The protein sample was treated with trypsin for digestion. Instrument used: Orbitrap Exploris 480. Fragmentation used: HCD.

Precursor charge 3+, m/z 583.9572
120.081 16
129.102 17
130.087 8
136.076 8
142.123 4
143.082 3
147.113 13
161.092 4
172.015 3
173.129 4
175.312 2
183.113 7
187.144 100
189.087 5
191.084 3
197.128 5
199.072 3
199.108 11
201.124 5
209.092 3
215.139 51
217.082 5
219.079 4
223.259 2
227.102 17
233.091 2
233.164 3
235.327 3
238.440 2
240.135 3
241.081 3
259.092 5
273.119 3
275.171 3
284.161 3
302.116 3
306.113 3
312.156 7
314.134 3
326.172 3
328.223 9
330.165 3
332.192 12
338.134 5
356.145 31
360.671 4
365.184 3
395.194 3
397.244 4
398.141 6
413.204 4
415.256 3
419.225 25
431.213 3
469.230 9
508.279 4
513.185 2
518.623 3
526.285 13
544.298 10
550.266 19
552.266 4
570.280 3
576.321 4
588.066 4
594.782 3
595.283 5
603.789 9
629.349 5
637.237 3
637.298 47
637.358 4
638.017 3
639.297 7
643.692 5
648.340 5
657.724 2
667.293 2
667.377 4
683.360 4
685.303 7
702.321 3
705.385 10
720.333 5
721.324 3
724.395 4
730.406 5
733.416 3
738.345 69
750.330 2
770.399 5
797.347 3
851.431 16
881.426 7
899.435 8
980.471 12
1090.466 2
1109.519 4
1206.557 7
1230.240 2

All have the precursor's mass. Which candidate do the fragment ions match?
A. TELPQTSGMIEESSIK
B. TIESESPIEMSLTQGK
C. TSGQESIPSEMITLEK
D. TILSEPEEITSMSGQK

D = TILSEPEEITSMSGQK.

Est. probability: 0.99
Peak labels: 129.102 -> y1-18; 130.087 -> y1-17; 147.113 -> y1; 161.092 -> internal TS-28; 173.129 -> internal LS-28; 183.113 -> internal LS-18; 187.144 -> a2; 189.087 -> internal TS; 191.084 -> internal SM-28; 197.128 -> b2-18; 199.072 -> internal SE-18; 199.108 -> internal EP-28; 201.124 -> internal LS; 209.092 -> internal EP-18; 215.139 -> b2; 217.082 -> internal SE; 219.079 -> internal SM; 227.102 -> internal EP; 241.081 -> internal EE-18; 259.092 -> internal EE; 273.119 -> internal SGQ; 275.171 -> y2; 306.113 -> internal SMS; 312.156 -> internal LSE-18; 314.134 -> internal SEP; 328.223 -> b3; 330.165 -> internal LSE; 332.192 -> y3; 338.134 -> internal EPE-18; 356.145 -> internal EPE; 360.671 -> y7-18(2+); 397.244 -> b4-18; 415.256 -> b4; 419.225 -> y4; 431.213 -> internal EITS; 469.230 -> internal PEEI; 526.285 -> b5-18; 544.298 -> b5; 550.266 -> y5; 570.280 -> internal PEEIT; 594.782 -> y11-18(2+); 603.789 -> y11(2+); 637.298 -> y6; 720.333 -> y7-18; 721.324 -> y7-17; 738.345 -> y7; 770.399 -> b7; 851.431 -> y8; 881.426 -> b8-18; 899.435 -> b8; 980.471 -> y9; 1109.519 -> y10; 1206.557 -> y11